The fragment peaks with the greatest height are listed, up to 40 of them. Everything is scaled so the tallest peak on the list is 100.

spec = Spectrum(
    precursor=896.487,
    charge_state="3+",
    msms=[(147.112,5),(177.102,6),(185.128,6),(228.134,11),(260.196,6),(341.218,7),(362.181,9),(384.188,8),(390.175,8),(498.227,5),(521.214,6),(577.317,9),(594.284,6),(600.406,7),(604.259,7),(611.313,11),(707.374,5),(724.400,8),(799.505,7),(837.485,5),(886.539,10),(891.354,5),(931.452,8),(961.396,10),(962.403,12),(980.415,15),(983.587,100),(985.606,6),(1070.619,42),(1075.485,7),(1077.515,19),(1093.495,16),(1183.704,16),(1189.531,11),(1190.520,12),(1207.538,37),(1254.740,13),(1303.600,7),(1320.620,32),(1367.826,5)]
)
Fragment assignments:
  147.112 y1
  260.196 y2
  600.406 y5
  799.505 y7
  886.539 y8
  983.587 y9
  1070.619 y10
  1183.704 y11
  1254.740 y12
  1367.826 y13
  390.175 b5
  521.214 b6
  980.415 b11
  1093.495 b12
  1207.538 b13
  1320.620 b14
  604.259 b7-H2O
  962.403 b11-H2O
  1075.485 b12-H2O
  1189.531 b13-H2O
  1190.520 b13-NH3
  1303.600 b14-NH3
  177.102 a2
  362.181 a5
  185.128 internal AL
  228.134 internal LN
  341.218 internal LNI
  384.188 internal PSAQ
  498.227 internal PSAQN
  611.313 internal PSAQNL
Peptide: GFGGAMTDATALNILALSPSAQNLLLK
Confidence: 99%
Mods: none; Elemental formula: C119H199N31O37S; Theoretical neutral mass: 2686.4364 Da; Cleavages seen: 15 of 26; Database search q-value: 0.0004; Source protein: Glucosylceramidase (Gba, G3HC47); Position in protein: 99-125; Stretches of unproven order: G1-A5, T7-A11, A21-Q22, N23-L25

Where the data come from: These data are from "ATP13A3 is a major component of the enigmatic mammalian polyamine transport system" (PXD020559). The sample was obtained from Cricetulus griseus. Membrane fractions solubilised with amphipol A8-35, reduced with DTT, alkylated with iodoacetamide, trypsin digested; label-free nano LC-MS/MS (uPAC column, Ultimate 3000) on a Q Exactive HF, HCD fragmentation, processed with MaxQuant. Sample conditions: strain: CHO cells; material: cells; extract: membrane fraction. Peptides were generated by digestion with trypsin. The data come from Q Exactive HF. Peaks come from MaxQuant's processed lists, in which most multiply charged fragments are given as 1+.